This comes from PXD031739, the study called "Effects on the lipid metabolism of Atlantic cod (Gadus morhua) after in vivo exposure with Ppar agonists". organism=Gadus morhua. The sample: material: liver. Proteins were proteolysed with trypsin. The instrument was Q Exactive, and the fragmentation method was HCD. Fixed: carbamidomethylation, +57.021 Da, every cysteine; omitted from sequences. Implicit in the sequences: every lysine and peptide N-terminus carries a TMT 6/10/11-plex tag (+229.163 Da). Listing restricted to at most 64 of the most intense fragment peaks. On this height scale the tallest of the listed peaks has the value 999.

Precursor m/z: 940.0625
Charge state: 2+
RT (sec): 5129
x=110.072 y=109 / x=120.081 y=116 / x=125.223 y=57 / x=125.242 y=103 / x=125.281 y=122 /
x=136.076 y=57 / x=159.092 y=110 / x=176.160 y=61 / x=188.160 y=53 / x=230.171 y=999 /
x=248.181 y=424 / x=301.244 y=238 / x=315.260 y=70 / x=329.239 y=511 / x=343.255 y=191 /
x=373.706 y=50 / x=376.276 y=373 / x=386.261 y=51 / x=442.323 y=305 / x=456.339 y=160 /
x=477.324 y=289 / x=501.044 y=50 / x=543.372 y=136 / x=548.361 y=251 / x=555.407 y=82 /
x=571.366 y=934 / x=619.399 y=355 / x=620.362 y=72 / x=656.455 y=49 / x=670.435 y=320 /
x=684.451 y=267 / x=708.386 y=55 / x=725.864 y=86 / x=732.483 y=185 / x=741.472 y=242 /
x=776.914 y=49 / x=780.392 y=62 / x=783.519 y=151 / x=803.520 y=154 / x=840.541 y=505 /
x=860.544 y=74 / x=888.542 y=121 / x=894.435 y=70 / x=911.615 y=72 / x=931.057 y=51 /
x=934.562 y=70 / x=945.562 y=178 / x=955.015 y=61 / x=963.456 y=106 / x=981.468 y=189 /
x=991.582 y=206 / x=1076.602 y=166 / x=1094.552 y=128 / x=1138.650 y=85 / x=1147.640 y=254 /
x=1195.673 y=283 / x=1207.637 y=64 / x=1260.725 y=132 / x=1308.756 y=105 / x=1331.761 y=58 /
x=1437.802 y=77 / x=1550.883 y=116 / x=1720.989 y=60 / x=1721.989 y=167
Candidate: VLEIGFGMAIAATK (confidence 99%)
Calculated mass: 1878.1054 Da
Error: +2.7 ppm
Explained intensity: 65%
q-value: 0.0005
Protein match: Guanidinoacetate N-methyltransferase (gamt, A0A8C4YWI7)
Protein's organism: Gadus morhua
Precursor neutral mass: 1878.110 Da
Order not fixed by the main ion series: none
Peak identities: whole tag = 230.171, b3 = 571.366, b1 = 329.239, y1 = 376.276, y4 = 619.399, b2 = 442.323, y2 = 477.324, y10 = 1195.673, b4 = 684.451, b9 = 1147.640, y3 = 548.361, b5 = 741.472, a1 = 301.244, y8 = 991.582, y5 = 732.483, b7 = 945.562, b8 = 1076.602, y6 = 803.520, a3 = 543.372, b10 = 1260.725, b6 = 888.542, Imm-F = 120.081, y13 = 1550.883, y11 = 1308.756, y9 = 1138.650, y12 = 1437.802, a6 = 860.544, y7 = 934.562, b11 = 1331.761, p-H2O²⁺ = 931.057, a4 = 656.455